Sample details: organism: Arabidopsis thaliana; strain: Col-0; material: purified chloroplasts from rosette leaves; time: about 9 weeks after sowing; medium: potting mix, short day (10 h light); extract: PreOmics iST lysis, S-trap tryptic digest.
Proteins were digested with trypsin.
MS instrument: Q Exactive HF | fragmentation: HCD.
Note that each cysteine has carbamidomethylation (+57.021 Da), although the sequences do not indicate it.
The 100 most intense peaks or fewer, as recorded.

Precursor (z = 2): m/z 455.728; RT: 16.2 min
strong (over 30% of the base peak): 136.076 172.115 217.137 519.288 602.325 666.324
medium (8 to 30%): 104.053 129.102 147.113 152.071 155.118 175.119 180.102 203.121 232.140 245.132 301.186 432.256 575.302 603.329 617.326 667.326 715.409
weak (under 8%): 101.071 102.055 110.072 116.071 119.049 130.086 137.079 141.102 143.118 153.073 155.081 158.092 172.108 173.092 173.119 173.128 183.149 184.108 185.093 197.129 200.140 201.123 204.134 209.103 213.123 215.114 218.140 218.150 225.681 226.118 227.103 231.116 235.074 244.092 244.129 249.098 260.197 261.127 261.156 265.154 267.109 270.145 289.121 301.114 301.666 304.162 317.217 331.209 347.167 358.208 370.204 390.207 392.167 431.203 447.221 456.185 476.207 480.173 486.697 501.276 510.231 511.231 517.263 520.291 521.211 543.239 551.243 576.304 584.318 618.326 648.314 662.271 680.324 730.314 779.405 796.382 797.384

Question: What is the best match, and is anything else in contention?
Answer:
  MIM(+15.99)STVGR (prob. 99%)

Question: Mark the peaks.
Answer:
104.053,imm M
158.092,y_1-NH3
175.119,y_1
215.114,y_2-NH3
217.137,a_2
218.140,a_2 iso1
232.140,y_2
245.132,b_2
331.209,y_3
358.208,y_7-CH4SO++
390.207,y_7++
392.167,b_3
432.256,y_4
501.276,y_5-H2O
519.288,y_5
520.291,y_5 iso1
602.325,y_6-CH4SO
603.329,y_6-CH4SO iso1
648.314,y_6-H2O
666.324,y_6
667.326,y_6 iso1
715.409,y_7-CH4SO
779.405,y_7

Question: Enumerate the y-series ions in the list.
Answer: y1, y2, y3, y4, y5, y6 and y7.

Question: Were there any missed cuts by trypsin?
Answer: Zero.

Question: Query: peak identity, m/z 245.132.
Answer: The peak at m/z 245.132 is assigned to b_2, which represents the first 2 residues (MI), charge 1+.